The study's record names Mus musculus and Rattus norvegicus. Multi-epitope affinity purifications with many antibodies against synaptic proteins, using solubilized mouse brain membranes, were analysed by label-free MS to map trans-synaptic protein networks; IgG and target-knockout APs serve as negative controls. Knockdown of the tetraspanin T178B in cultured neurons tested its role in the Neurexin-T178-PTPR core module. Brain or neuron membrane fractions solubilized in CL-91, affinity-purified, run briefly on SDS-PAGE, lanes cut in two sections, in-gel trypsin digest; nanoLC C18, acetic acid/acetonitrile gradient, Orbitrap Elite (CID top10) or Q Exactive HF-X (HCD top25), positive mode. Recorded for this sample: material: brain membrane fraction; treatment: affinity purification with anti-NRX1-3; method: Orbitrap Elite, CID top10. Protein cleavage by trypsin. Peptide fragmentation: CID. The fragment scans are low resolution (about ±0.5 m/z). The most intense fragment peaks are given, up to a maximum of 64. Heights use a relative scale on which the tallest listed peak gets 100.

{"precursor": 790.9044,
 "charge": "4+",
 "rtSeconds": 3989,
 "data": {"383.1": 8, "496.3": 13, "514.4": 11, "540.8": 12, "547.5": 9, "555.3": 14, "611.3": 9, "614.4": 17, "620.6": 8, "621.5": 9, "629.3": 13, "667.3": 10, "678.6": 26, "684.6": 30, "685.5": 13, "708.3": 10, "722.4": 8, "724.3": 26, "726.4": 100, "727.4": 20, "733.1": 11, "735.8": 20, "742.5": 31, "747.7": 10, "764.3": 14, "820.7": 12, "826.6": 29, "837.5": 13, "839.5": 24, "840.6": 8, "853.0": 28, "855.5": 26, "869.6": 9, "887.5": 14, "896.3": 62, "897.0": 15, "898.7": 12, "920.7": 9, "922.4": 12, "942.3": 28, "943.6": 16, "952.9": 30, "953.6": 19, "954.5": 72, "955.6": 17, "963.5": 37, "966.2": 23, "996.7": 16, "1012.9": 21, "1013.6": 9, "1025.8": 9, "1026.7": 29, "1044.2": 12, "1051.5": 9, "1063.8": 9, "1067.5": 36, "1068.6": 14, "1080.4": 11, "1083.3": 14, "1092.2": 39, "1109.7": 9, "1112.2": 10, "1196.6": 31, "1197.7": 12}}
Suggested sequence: LLSQNQPSQIFLSM[Oxidation]SDNFRPVQPLNN[Deamidated]R
Confidence: tentative, 55%
Other contenders: LLSQNQPSQIFLSM[Oxidation]SDNFRPVQPLN[Deamidated]NR [tentative, 40%]
Neutral mass: 3159.588 Da
Ions assigned, taking the likeliest candidate: 614.4 -> y5; 684.6 -> b6; 685.5 -> b6 M+1; 742.5 -> y6; 853.0 -> y14++; 896.3 -> y15++; 952.9 -> y16++; 996.7 -> b9; 1026.7 -> y17++; 1083.3 -> y18++; 1109.7 -> b10; 1112.2 -> b19++